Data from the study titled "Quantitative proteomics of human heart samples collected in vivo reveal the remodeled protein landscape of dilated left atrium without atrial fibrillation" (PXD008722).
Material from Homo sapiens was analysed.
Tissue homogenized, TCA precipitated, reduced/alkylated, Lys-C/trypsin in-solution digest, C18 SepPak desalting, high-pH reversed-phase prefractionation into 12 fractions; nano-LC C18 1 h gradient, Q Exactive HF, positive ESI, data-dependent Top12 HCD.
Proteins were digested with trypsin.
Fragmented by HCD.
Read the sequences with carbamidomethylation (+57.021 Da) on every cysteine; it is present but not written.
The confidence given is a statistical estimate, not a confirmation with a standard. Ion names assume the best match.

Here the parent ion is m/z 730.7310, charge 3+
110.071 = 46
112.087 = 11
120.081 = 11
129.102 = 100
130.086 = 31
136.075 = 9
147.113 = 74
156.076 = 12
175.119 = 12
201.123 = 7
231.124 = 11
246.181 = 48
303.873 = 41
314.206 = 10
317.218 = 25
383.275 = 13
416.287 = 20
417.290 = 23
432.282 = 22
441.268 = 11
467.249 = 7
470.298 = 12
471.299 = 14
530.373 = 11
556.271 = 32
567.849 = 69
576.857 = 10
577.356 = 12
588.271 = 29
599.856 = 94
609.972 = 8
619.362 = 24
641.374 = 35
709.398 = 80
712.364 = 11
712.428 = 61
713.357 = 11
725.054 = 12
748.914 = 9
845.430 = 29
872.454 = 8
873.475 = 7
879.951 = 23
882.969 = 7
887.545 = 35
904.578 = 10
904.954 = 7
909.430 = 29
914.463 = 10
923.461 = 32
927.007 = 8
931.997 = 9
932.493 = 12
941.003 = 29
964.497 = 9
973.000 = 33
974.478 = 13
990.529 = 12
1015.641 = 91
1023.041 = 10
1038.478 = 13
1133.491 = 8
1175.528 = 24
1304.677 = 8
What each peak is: 129.102: y1-H2O, 1015.641: b8, 709.398: precursor-CH4SO(3+), 147.113: y1, 567.849: b9-H2O(2+), 246.181: y2, 110.071: H immonium, 641.374: b10(2+), 887.545: b7, 973.000: b16(2+), 923.461: b15(2+), 556.271: y10-CH4SO(2+), 130.086: y1-NH3, 909.430: y8, 588.271: y10(2+), 845.430: y8-CH4SO, 1175.528: y10, 879.951: b14(2+), 432.282: y4, 383.275: b3, 974.478: y9-CH4SO, 1038.478: y9, 577.356: b9(2+) isotope, 725.054: precursor-NH3(3+), 112.087: R-NH3 immonium, 120.081: F immonium, 314.206: b5(2+), 914.463: b15-H2O(2+), 576.857: b9(2+), 964.497: b16-NH3(2+), 748.914: b12(2+)
Candidate peptides: {"IIRPFFLKHESQM[Oxidation]DSVVK": "99%"}
Modified residues: oxidation on M13
Precursor mass error: +2.0 ppm
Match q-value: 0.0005
Protein match: Receptor expression-enhancing protein 5 (REEP5, Q00765)
Position in protein: 140-157
Taxon: Homo sapiens
Observed mass: 2189.171 Da
Residues the ladder does not order: I1-R3, P4-F5, F6-L7, S11-Q12, M13-D14